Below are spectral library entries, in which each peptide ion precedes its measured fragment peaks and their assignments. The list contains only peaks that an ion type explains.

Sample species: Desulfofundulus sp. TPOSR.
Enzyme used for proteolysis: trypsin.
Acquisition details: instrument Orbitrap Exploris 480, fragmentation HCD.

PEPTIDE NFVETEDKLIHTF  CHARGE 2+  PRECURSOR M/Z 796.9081
110.0721 : 46 [imm H], 120.0823 : 30 [imm F], 234.1249 : 100 [a2], 239.1157 : 10 [internal HT], 251.1508 : 8 [internal IH], 262.1199 : 91 [b2]
267.1378 : 12 [y2], 344.1651 : 11 [b3-NH3], 361.1893 : 60 [b3], 386.1852 : 17 [y3-H2O], 404.1952 : 32 [y3], 490.2313 : 13 [b4]
517.2775 : 11 [y4], 543.2916 : 8 [y9-H2O++], 552.2886 : 8 [y9++], 657.3516 : 16 [y11-H2O++], 666.3389 : 16 [y11++], 714.3660 : 13 [b12++]
730.8833 : 11 [y12-H2O++], 787.9022 : 10 [precursor-H2O++], 788.4006 : 22 [precursor-NH3++], 1002.5284 : 11 [y8], 1058.5288 : 10 [b9-H2O], 1076.5264 : 16 [b9]
1085.5721 : 13 [y9-H2O], 1103.5797 : 21 [y9], 1189.6219 : 23 [b10], 1214.6152 : 21 [y10-H2O], 1232.6267 : 55 [y10], 1331.6943 : 29 [y11]
Estimated confidence: 99%

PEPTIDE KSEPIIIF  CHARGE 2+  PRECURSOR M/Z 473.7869
120.0814 : 48 [imm F], 166.0871 : 64 [y1], 183.1508 : 3 [internal PI-CO], 199.1830 : 4 [internal II-CO], 211.1458 : 9 [internal PI], 216.1344 : 2 [b2]
227.1771 : 4 [internal II], 279.1719 : 23 [y2], 324.2300 : 15 [internal PII], 327.1665 : 5 [b3-H2O], 345.1784 : 10 [b3], 427.2183 : 4 [internal SEPI]
437.3145 : 3 [internal PIII], 442.2335 : 6 [b4], 453.2738 : 3 [internal EPII], 527.3248 : 8 [a5], 537.3069 : 8 [b5-H2O], 555.3176 : 46 [b5]
640.4071 : 21 [a6], 650.3924 : 15 [b6-H2O], 668.4012 : 100 [b6], 753.4914 : 7 [a7], 763.4818 : 5 [b7-H2O], 781.4847 : 14 [b7]
Estimated confidence: 99%

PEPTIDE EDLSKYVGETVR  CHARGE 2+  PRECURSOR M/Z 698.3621
102.0555 : 2 [a1], 136.0764 : 3 [imm Y], 173.1287 : 3 [internal LS-CO], 175.1195 : 10 [y1], 198.1241 : 3 [internal SK-H2O], 201.1241 : 4 [internal LS]
216.1352 : 24 [internal SK], 217.0831 : 2 [a2], 227.0680 : 6 [b2-H2O], 245.0779 : 26 [b2], 274.1895 : 2 [y2], 329.2210 : 3 [internal LSK]
340.1508 : 4 [b3-H2O], 358.1613 : 10 [b3], 375.2368 : 7 [y3], 427.1840 : 8 [b4-H2O], 445.1951 : 7 [b4], 476.2693 : 11 [y8++]
492.2823 : 2 [internal LSKY], 504.2815 : 3 [y4], 510.7789 : 2 [y9-H2O++], 519.7844 : 13 [y9++], 555.2772 : 3 [b5-H2O], 561.3017 : 46 [y5]
573.2897 : 3 [b5], 576.3272 : 18 [y10++], 633.8421 : 11 [y11++], 660.3707 : 54 [y6], 689.3569 : 44 [precursor-H2O++], 708.3571 : 2 [a6]
718.3424 : 9 [b6-H2O], 736.3543 : 10 [b6], 807.4323 : 2 [a7], 817.4146 : 2 [b7-H2O], 823.4344 : 100 [y7], 835.4227 : 5 [b7]
951.5298 : 29 [y8], 1021.5305 : 3 [y9-NH3], 1038.5627 : 35 [y9], 1151.6487 : 4 [y10]
Estimated confidence: 99%

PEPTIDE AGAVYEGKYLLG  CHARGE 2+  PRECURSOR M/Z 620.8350
129.0667 : 20 [b2], 136.0763 : 26 [imm Y], 171.1134 : 9 [y2-H2O], 189.1245 : 36 [y2], 200.1039 : 100 [b3], 271.1779 : 55 [a4]
299.1720 : 25 [b4], 478.2318 : 20 [internal YEGK], 650.3876 : 24 [y6], 776.4037 : 29 [b8], 779.4319 : 24 [y7], 921.4548 : 11 [b9-H2O]
939.4604 : 52 [b9], 942.4969 : 52 [y8], 1052.5474 : 44 [b10]
Estimated confidence: 99%